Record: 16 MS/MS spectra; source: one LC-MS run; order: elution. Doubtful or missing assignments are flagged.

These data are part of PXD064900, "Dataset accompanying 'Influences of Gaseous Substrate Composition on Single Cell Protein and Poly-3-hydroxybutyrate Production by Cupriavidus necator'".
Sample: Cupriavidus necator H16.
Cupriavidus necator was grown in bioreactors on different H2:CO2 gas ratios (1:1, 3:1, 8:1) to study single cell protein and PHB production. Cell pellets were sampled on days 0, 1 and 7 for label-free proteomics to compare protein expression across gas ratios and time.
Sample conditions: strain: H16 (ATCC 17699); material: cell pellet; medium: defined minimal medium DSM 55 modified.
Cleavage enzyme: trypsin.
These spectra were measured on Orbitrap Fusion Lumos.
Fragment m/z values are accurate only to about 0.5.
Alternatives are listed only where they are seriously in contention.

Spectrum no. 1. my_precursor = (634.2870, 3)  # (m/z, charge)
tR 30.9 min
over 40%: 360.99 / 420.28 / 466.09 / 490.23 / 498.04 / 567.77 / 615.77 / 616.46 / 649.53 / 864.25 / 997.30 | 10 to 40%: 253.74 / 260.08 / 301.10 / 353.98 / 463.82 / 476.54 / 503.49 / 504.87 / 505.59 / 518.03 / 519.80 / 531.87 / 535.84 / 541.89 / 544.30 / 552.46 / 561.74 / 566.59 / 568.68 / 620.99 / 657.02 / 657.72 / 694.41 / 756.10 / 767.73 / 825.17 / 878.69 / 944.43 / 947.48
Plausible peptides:
#1 TASEPTSSAAGDAADQHGAR at M+1 | fair
What each peak is: 260.08 b3, 504.87 y16(3+), 561.74 y12-17(2+) or y12-18(2+), 657.72 y14(2+) or b15-18(2+), 756.10 y16(2+), 825.17 y8, 864.25 y18(2+), 997.30 y10

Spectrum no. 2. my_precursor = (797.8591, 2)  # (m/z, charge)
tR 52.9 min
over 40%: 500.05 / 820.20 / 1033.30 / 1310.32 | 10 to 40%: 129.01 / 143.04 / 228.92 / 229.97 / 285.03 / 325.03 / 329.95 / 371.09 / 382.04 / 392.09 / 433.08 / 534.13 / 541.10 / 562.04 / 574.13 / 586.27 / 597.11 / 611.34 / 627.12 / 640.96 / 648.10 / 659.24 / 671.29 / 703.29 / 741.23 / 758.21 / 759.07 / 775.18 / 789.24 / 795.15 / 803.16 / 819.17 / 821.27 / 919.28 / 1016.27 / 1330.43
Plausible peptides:
#1 GLNNYNVGNDTGKN[+0.9840]N | speculative
#2 GLNNYNVGNDTGKNN[+0.9840] | speculative
The fragments leave the site open.
What each peak is, assuming the first: 143.04 a2, 229.97 y2-18, 285.03 b3, 371.09 a4, 382.04 b4-17 or y7(2+), 433.08 y4, 534.13 y5, 562.04 b5, 648.10 a6, 659.24 b6-17, 758.21 b7-17, 775.18 b7, 803.16 y8-17, 820.20 y8, 821.27 y8 13C, 919.28 y9, 1016.27 y10-17, 1033.30 y10, 1310.32 y12, 1330.43 b13-17

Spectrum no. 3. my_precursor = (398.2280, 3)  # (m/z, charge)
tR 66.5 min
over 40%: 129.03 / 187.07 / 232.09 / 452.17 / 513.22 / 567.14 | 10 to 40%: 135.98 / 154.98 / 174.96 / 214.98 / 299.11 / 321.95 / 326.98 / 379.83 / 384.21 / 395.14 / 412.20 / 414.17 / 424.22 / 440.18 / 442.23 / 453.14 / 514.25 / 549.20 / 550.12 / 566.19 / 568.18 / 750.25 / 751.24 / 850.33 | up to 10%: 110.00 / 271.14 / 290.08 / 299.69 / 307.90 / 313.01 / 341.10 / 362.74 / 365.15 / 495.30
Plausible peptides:
#1 TIKVAIN[+0.9840]GYGR | firm
What each peak is: 135.98 Imm-Y, 174.96 y1, 187.07 a2, 214.98 b2 or y2-17, 232.09 y2, 326.98 y9(3+), 341.10 y6(2+), 395.14 y3, 414.17 a4, 424.22 b4-18, 442.23 b4, 452.17 y4, 453.14 y4 13C, 513.22 b5, 514.25 b5 13C, 567.14 y5, 568.18 y5 13C, 850.33 y8

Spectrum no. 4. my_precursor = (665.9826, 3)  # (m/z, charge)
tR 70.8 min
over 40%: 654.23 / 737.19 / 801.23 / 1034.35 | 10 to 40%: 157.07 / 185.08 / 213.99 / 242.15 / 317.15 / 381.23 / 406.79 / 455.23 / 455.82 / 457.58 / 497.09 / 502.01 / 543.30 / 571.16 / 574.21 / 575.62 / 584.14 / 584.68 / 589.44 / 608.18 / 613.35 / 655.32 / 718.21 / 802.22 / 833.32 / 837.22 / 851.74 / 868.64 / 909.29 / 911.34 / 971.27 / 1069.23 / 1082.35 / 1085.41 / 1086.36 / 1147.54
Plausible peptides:
#1 LKPAN[+0.9840]GDDVNGLM[+15.9949]SADAYK | fair
What each peak is: 242.15 b2, 381.23 y3, 406.79 b8(2+), 457.58 y8(2+), 543.30 y10(2+), 589.44 b12-18(2+), 654.23 y6, 655.32 y6 13C, 801.23 y7, 802.22 y7 13C, 911.34 b9, 971.27 y9, 1082.35 b11, 1085.41 y10, 1086.36 y10 13C

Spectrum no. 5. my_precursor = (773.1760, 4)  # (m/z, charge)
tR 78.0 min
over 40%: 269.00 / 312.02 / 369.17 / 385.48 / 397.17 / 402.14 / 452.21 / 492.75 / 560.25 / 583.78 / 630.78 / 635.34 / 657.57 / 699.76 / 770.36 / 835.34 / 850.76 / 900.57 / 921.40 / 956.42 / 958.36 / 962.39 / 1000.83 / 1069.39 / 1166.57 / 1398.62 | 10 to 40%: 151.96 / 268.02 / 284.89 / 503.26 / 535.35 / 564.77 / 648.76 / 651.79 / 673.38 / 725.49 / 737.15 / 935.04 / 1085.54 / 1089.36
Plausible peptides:
#1 GASAPAAKPAVPAPGKQPPASAPIGEPLGTPTGK at M+1 | good
What each peak is: 402.14 y4, 503.26 y5, 535.35 y11(2+), 560.25 y6, 583.78 y12(2+), 673.38 y7, 770.36 y8, 921.40 b11, 935.04 y30(3+), 956.42 y10, 962.39 b22(2+) or b32(3+), 1000.83 y21(2+), 1069.39 y11, 1166.57 y12

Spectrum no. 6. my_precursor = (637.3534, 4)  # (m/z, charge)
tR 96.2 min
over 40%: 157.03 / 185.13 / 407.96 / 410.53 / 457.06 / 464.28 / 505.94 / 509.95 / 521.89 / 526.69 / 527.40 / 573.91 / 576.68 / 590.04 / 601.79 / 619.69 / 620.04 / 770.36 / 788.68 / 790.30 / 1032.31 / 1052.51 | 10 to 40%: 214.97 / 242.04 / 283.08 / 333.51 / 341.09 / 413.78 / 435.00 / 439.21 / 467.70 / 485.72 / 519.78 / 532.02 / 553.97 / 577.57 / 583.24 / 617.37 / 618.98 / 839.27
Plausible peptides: unknown

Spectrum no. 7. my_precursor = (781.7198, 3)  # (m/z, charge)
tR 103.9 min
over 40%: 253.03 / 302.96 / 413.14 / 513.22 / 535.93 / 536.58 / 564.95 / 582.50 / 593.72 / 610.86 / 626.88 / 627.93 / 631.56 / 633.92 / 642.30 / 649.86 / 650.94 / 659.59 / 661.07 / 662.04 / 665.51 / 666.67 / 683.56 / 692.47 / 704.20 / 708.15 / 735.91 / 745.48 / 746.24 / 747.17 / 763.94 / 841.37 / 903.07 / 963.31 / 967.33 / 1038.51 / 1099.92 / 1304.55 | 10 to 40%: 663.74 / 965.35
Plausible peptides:
#1 NGEIVHAELPEDAPTQQPLFH at M+1 | tentative
What each peak is: 302.96 y2, 513.22 y4, 642.30 y11(2+), 747.17 y13(2+), 963.31 b9, 965.35 y17(2+), 967.33 y8, 1038.51 y9, 1304.55 b12

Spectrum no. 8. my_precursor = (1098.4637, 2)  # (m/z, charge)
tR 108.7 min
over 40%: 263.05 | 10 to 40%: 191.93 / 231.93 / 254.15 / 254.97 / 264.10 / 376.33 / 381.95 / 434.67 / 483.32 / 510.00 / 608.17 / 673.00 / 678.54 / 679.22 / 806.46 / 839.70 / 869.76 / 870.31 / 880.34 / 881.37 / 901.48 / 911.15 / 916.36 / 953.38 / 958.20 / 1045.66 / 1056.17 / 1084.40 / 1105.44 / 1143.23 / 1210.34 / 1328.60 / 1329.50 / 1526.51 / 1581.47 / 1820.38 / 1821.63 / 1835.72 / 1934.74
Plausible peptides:
#1 RPQQPASN[+0.9840]GFEDM[+15.9949]DDDIPF | good
What each peak is: 254.15 b2, 263.05 y2, 376.33 y3, 381.95 b3, 510.00 b4, 678.54 b6, 880.34 b8, 881.37 b8 13C, 1084.40 b10, 1328.60 b12, 1820.38 b16

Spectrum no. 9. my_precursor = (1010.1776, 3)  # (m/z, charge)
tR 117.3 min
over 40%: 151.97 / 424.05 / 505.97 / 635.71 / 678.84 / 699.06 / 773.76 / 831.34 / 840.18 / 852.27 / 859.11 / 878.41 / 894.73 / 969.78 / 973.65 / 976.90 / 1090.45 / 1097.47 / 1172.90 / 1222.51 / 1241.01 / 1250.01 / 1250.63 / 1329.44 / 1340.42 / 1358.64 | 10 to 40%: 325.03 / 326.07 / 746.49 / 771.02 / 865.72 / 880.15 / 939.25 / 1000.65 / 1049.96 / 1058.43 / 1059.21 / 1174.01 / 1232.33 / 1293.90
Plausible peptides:
#1 GGQGAASGPTEYNVAQILVRVPENASDAQK at M+1 | speculative
What each peak is: 976.90 y18(2+), 1058.43 y10, 1241.01 b25(2+), 1250.01 y23(2+), 1293.90 y24(2+), 1329.44 y25(2+)

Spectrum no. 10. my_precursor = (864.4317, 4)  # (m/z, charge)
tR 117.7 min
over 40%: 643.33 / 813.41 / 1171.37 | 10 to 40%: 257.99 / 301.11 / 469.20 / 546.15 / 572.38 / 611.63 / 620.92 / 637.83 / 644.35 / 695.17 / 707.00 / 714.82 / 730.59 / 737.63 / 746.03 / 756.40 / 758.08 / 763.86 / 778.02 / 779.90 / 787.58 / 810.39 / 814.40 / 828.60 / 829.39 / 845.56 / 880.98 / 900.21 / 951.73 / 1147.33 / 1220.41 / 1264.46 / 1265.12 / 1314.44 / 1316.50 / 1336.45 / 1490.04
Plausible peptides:
#1 AGEIGSSTM[+15.9949]PHKVNPIDFENSEGNLGLANAVLR at M+1 | fair
What each peak is: 257.99 b3, 546.15 b16(3+), 572.38 y5, 643.33 y6, 644.35 y6 13C, 714.82 y14(2+) or b20(3+), 756.40 y7, 813.41 y8, 814.40 y8 13C, 900.21 b26(3+), 951.73 y26(3+), 1264.46 b24(2+)

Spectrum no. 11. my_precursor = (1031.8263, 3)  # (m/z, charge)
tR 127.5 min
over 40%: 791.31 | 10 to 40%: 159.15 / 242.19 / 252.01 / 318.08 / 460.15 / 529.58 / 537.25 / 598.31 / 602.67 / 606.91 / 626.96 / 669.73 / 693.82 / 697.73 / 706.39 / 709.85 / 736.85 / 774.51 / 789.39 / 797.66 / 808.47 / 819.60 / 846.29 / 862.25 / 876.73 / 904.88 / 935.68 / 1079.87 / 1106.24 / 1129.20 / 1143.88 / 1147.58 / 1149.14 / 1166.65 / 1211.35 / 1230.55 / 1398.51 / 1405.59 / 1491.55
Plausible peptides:
#1 LQLQDLSNGDVTSLTDTANDEAPSFAANGK at M+1 | fair
#2 LQLQDLSN[+0.9840]GDVTSLTDTANDEAPSFAANGK | speculative
Deamidation and a 13C precursor both add about 1 Da.
What each peak is, assuming the first: 242.19 b2 or b4(2+), 318.08 y3, 460.15 y5, 598.31 b5, 791.31 y8, 862.25 y9, 904.88 y18(2+), 1106.24 y11

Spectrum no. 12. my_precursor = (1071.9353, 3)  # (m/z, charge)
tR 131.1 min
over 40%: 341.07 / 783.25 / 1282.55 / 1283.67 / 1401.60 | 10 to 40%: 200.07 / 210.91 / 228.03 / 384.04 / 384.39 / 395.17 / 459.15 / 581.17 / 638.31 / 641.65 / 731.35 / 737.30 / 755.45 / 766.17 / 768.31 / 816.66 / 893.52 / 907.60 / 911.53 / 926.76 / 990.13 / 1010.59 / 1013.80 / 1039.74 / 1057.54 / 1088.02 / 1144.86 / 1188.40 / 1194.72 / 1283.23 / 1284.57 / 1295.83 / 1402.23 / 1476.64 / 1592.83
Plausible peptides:
#1 LVQAPLSESLGVPVVVENVPGAGGNIAADKLAK at M+1 | good
What each peak is: 200.07 y2-18, 341.07 b3, 384.04 a4, 395.17 b4-17, 459.15 y4, 641.65 y20(3+) or y14(2+), 907.60 b18-18(2+), 1057.54 y11, 1088.02 y23(2+), 1144.86 y24(2+), 1188.40 y25(2+), 1194.72 b12, 1282.55 y14, 1401.60 y29(2+)

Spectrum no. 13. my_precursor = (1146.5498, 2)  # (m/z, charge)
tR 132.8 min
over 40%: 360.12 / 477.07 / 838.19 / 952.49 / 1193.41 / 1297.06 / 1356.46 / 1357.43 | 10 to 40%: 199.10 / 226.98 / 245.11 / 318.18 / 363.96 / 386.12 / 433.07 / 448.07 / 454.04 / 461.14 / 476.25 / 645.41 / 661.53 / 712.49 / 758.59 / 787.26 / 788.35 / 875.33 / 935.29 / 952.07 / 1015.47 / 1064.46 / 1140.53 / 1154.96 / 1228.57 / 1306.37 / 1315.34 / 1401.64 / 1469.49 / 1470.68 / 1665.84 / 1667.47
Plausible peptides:
#1 TPFDTM[+15.9949]LIYENYPVDSTLR at M+1 | good
What each peak is: 199.10 b2, 318.18 a3, 433.07 a4, 461.14 b4, 476.25 y4, 787.26 y7, 935.29 b8, 1064.46 y9, 1193.41 y10, 1356.46 y11, 1469.49 y12, 1470.68 y12 13C

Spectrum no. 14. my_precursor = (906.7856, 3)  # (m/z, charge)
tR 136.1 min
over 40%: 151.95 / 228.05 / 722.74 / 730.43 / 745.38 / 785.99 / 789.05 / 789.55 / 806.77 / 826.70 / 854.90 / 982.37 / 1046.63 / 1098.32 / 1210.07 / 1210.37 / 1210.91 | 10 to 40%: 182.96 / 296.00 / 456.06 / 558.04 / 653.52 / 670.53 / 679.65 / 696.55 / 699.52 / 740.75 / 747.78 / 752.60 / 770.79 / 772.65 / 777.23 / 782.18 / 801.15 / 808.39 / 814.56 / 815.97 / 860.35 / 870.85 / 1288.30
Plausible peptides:
#1 GVAAPAGTEGFDGGDVAAKTAEALLSGER at M+1 | tentative
What each peak is: 228.05 b3, 745.38 y7, 772.65 b18(2+), 982.37 y20(2+), 1046.63 y10, 1210.37 y25(2+)

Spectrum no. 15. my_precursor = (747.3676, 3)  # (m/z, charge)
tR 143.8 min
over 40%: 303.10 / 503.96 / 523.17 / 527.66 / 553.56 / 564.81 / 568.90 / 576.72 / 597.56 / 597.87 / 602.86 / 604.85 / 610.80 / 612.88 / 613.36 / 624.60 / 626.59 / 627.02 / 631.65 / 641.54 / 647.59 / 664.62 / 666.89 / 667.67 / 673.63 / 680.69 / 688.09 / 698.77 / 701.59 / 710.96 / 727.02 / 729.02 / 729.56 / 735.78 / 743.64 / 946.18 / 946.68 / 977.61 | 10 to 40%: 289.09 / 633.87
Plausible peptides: no peptide assigned

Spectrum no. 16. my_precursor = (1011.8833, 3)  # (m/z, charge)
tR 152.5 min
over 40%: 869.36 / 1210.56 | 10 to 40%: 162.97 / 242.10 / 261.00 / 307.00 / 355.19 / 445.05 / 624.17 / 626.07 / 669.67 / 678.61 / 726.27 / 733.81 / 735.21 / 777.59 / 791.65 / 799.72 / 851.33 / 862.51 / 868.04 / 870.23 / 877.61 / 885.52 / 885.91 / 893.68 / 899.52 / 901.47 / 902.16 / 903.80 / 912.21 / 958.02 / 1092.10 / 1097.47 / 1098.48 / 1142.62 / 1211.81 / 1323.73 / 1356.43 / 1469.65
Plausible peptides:
#1 IAN[+0.9840]GDM[+15.9949]LGKDQPVILQLLDLPQAQQAVK | fair
#2 IANGDM[+15.9949]LGKDQ[+0.9840]PVILQLLDLPQAQQAVK | speculative
The fragments leave the site open.
What each peak is, assuming the first: 445.05 y4, 678.61 b13(2+), 726.27 b14-18(2+) or y13(2+), 735.21 b14(2+), 791.65 b15(2+), 851.33 y8-18, 869.36 y8, 870.23 y8 13C, 912.21 y25(3+) or b17(2+), 1097.47 y10, 1142.62 y21-18(2+), 1210.56 y11, 1323.73 y12, 1356.43 b13, 1469.65 b14